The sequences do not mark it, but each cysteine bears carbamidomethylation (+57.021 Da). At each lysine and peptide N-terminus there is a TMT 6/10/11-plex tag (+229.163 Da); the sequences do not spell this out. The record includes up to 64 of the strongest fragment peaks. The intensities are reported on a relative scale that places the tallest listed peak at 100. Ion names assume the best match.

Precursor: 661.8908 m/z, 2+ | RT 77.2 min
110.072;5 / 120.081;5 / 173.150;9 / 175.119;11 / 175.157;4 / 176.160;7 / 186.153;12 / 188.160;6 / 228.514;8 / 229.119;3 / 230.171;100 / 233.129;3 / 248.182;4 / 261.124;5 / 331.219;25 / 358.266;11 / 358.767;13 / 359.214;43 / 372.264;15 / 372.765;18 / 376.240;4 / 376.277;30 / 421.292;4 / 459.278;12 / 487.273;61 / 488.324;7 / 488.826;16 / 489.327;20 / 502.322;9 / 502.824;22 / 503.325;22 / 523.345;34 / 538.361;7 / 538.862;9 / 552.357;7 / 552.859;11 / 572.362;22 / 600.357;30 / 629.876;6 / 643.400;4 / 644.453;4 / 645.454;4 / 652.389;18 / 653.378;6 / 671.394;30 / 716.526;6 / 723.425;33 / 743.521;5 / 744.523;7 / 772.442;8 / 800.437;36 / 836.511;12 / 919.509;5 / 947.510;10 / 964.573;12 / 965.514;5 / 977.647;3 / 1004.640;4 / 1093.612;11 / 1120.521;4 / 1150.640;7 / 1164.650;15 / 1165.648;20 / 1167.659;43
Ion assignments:
  376.277 y1 +K
  523.345 y2 +F
  652.389 y3 +E
  723.425 y4 +A
  836.511 y5 +I
  964.573 y6 +Q
  359.214 b1 +E
  487.273 b2 +Q
  600.357 b3 +I
  671.394 b4 +A
  800.437 b5 +E
  947.510 b6 +F
  358.266 y1-H2O
  331.219 a1
  459.278 a2
  572.362 a3
  643.400 a4
  772.442 a5
  919.509 a6
  653.378 parent-NH3 2+
  120.081 imm(F)
  230.171 whole tag
Proposed peptides:
- EQIAEFK (99%)
Formula: C55[13C]8H101N11[15N]2O17 | Explained intensity: 57% | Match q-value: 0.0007 | Taxon: Saccharomyces cerevisiae | Cleavage: one end was not made by the enzyme | Order not fixed by the main ion series: none

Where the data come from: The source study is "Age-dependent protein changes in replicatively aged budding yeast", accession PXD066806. Sample from Saccharomyces cerevisiae. Recorded for this sample: strain: BY4743 (diploid); material: isolated nuclei. Digest: trypsin. Instrument used: Q Exactive.